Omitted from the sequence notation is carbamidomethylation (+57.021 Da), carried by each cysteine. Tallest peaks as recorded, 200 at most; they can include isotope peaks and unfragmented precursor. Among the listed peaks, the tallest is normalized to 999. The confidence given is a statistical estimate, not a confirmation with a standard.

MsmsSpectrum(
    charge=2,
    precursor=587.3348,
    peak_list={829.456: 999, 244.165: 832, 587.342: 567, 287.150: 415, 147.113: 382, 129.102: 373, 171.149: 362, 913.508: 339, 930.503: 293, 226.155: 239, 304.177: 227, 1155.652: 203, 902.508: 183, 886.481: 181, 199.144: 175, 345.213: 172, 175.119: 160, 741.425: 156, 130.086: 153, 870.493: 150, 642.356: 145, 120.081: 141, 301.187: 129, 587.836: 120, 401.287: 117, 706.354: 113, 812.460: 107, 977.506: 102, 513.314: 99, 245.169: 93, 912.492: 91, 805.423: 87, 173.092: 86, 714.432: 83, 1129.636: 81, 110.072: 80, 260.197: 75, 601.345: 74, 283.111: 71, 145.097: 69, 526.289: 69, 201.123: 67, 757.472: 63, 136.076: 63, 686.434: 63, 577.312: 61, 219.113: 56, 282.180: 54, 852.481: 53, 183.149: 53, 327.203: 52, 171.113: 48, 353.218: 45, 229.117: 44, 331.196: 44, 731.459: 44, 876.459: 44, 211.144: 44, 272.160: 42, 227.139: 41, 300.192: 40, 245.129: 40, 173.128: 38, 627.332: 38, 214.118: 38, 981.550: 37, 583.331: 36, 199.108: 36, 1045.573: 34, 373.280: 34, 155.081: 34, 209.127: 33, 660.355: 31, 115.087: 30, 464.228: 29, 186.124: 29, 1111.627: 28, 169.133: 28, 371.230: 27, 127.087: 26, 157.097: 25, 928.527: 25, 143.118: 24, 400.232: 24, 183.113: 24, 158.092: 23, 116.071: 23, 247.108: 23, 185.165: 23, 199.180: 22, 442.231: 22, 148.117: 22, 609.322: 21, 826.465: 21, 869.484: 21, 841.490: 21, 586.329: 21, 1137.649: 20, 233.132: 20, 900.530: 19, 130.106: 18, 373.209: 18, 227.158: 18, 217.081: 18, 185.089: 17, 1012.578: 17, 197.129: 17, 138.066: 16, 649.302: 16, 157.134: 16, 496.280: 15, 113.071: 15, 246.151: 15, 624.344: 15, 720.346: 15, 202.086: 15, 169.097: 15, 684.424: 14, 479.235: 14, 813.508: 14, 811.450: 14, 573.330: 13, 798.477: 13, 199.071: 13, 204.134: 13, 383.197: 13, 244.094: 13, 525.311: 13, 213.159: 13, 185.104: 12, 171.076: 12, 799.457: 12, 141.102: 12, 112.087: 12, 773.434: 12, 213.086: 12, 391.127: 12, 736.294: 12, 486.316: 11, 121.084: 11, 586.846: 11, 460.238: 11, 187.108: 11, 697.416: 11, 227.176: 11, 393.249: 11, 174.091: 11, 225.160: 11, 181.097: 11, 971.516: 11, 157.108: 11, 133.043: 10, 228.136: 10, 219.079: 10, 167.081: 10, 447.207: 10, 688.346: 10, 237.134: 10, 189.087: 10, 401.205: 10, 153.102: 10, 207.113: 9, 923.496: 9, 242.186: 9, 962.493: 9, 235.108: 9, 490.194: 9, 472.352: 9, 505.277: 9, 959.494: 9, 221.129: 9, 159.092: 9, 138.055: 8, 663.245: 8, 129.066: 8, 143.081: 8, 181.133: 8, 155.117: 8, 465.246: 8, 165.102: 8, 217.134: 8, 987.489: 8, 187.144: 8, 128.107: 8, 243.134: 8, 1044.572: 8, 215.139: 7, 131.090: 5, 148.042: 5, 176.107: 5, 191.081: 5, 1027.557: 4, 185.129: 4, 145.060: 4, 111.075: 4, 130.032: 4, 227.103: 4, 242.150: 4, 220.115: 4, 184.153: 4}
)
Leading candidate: FRPLSLDTPK
Estimated probability: 99%
Other contenders: none
PTMs: none; Molecular formula: C54H88N14O15; Calculated mass: 1172.6554 Da; Mass error: -0.3 ppm; Intensity explained: 50%; Bond coverage: 8 of 9; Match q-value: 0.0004; Measured neutral mass: 1172.655 Da
Fragment matches: imm. R-NH3 = 112.09; imm. F = 120.08; imm. F isotope = 121.08; y1-H2O = 129.10; y1-NH3 = 130.09; y1-H2O isotope = 130.11; y1-NH3 isotope = 131.09; y1 = 147.11; y1 isotope = 148.12; int. TP-CO = 171.11; int. LS-CO = 173.13; int. TP-H2O = 181.10; int. LS-H2O = 183.11; int. PL-CO = 183.15; int. PL-CO isotope = 184.15; int. DT-CO = 189.09; int. DT-H2O = 199.07; int. TP = 199.11; int. LS = 201.12; int. PL = 211.14; int. DT = 217.08; y2-H2O = 226.16; y2-NH3 = 227.14; y2-H2O isotope = 227.16; int. LD = 229.12; y2 = 244.17; y2 isotope = 245.17; b2-NH3 = 287.15; b2 = 304.18; y3-H2O = 327.20; y3 = 345.21; y4-H2O = 442.23; y4 = 460.24; b9-H2O++ = 505.28; int. PLSLD = 526.29; b5-H2O = 583.33; b5 = 601.35; int. PLSLDT = 627.33; y6 = 660.36; a6 = 686.43; b6 = 714.43; y7 = 773.43; b7-H2O = 811.45; b7 = 829.46; y8-H2O = 852.48; y8 = 870.49; a8 = 902.51; b8-H2O = 912.49; b8 = 930.50; b9 = 1027.56

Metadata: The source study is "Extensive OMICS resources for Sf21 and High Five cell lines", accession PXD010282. Organisms in this study: Spodoptera frugiperda and Trichoplusia ni. Recorded for this sample: strain: Sf21; material: cells; extract: tryptic peptides, high pH reversed-phase prefractionated; method: MaxQuant Andromeda peak list, HCD FTMS. The peptides result from digestion with trypsin. Charge deconvolution was applied to those fragments whose charge was readable.